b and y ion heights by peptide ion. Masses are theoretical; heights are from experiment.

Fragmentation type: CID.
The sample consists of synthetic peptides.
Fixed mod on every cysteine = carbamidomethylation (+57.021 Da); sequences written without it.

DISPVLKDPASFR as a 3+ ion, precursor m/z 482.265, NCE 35
#1 229.118;100 "b2"
#2 289.158;40 "y5^2"
#3 316.150;50 "b3"
#4 377.229;60 "b7^2"
#5 409.219;20 "y3"
#6 410.719;10 "y7^2"
#7 434.742;20 "b8^2"
#8 467.261;10 "y8^2"
#9 516.795;10 "y9^2"
#10 565.322;200 "y10^2"
#11 577.309;30 "y5"
#12 608.838;999 "y11^2"
#13 868.477;10 "b8"

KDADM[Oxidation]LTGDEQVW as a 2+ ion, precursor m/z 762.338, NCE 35
#1 304.166;90 "y2"
#2 430.193;50 "b4"
#3 432.224;20 "y3"
#4 546.729;20 "b10^2"
#5 561.267;20 "y4"
#6 577.229;70 "b5"
#7 610.759;300 "b11^2"
#8 660.293;999 "b12^2"
#9 676.294;10 "y5"
#10 690.313;230 "b6"
#11 733.315;100 "y6"
#12 791.360;220 "b7"
#13 834.363;130 "y7"
#14 848.382;30 "b8"
#15 947.447;50 "y8"
#16 963.409;80 "b9"
#17 1092.451;90 "b10"
#18 1094.482;30 "y9"
#19 1209.509;10 "y10"
#20 1220.510;270 "b11"
#21 1319.578;310 "b12"

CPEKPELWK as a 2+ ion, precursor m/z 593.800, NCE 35
#1 258.091;120 "b2"
#2 288.163;70 "y4^2"
#3 306.644;10 "b5^2"
#4 333.192;200 "y2"
#5 336.689;10 "y5^2"
#6 371.165;30 "b6^2"
#7 387.133;420 "b3"
#8 400.737;50 "y6^2"
#9 427.707;30 "b7^2"
#10 446.276;310 "y3"
#11 465.258;80 "y7^2"
#12 513.785;480 "y8^2"
#13 515.228;210 "b4"
#14 520.747;230 "b8^2"
#15 575.319;490 "y4"
#16 612.281;10 "b5"
#17 672.372;999 "y5"
#18 741.324;210 "b6"
#19 800.466;340 "y6"
#20 854.408;320 "b7"
#21 929.509;250 "y7"
#22 1026.562;50 "y8"
#23 1040.487;519 "b8"

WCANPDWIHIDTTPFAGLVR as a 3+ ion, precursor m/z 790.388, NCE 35
#1 347.117;110 "b2"
#2 380.229;60 "y7^2"
#3 418.154;30 "b3"
#4 444.293;20 "y4"
#5 515.330;70 "y5"
#6 532.197;70 "b4"
#7 590.753;30 "b9^2"
#8 647.295;40 "b10^2"
#9 662.398;20 "y6"
#10 663.862;80 "y12^2"
#11 704.809;40 "b11^2"
#12 720.404;60 "y13^2"
#13 744.277;30 "b6"
#14 755.333;20 "b12^2"
#15 759.451;260 "y7"
#16 805.856;20 "b13^2"
#17 813.444;110 "y14^2"
#18 860.499;40 "y8"
#19 870.957;30 "y15^2"
#20 919.483;699 "y16^2"
#21 930.356;10 "b7"
#22 961.547;60 "y9"
#23 963.436;10 "b16^2"
#24 976.505;310 "y17^2"
#25 1012.023;999 "y18^2"
#26 1043.440;20 "b8"
#27 1076.573;100 "y10"
#28 1092.039;140 "y19^2"
#29 1098.023;20 "b19^2"
#30 1189.658;60 "y11"
#31 1326.716;30 "y12"

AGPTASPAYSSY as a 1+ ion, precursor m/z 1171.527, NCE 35
#1 485.235;30 "b6"
#2 519.209;40 "y4"
#3 590.246;10 "y5"
#4 653.325;60 "b8"
#5 687.298;999 "y6"
#6 774.330;360 "y7"
#7 816.389;360 "b9"
#8 845.368;40 "y8"
#9 903.421;200 "b10"
#10 990.453;230 "b11"
#11 1043.468;350 "y10"
#12 1100.490;20 "y11"

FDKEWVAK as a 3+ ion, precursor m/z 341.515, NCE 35
#1 147.113;50 "y1"
#2 159.113;30 "y3^2"
#3 218.150;140 "y2"
#4 252.152;30 "y4^2"
#5 260.624;30 "b4^2"
#6 263.103;60 "b2"
#7 317.218;150 "y3"
#8 353.663;80 "b5^2"
#9 380.721;230 "y6^2"
#10 391.198;10 "b3"
#11 403.198;60 "b6^2"
#12 438.235;999 "y7^2"
#13 503.298;40 "y4"
#14 520.240;30 "b4"
#15 632.340;30 "y5"
#16 706.320;30 "b5"

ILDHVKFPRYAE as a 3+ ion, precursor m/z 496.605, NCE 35
#1 148.060;151 "y1"
#2 219.098;61 "y2"
#3 227.175;91 "b2"
#4 318.161;61 "y5^2"
#5 342.202;30 "b3"
#6 353.716;61 "b6^2"
#7 382.161;61 "y3"
#8 391.695;121 "y6^2"
#9 427.250;999 "b7^2"
#10 455.743;91 "y7^2"
#11 475.777;182 "b8^2"
#12 479.261;394 "b4"
#13 538.262;61 "y4"
#14 573.806;303 "y9^2"
#15 578.330;121 "b5"
#16 631.320;696 "y10^2"
#17 635.315;333 "y5"
#18 670.877;303 "b11^2"
#19 687.862;605 "y11^2"
#20 706.425;91 "b6"
#21 782.383;121 "y6"
#22 910.478;61 "y7"

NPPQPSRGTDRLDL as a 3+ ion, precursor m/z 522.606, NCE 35
#1 212.103;64 "b2"
#2 437.214;21 "b4"
#3 473.259;64 "y8^2"
#4 516.775;204 "y9^2"
#5 565.302;322 "y10^2"
#6 621.299;21 "b6"
#7 629.331;97 "y11^2"
#8 660.344;21 "b12^2"
#9 677.857;999 "y12^2"
#10 717.858;21 "b13^2"
#11 726.384;32 "y13^2"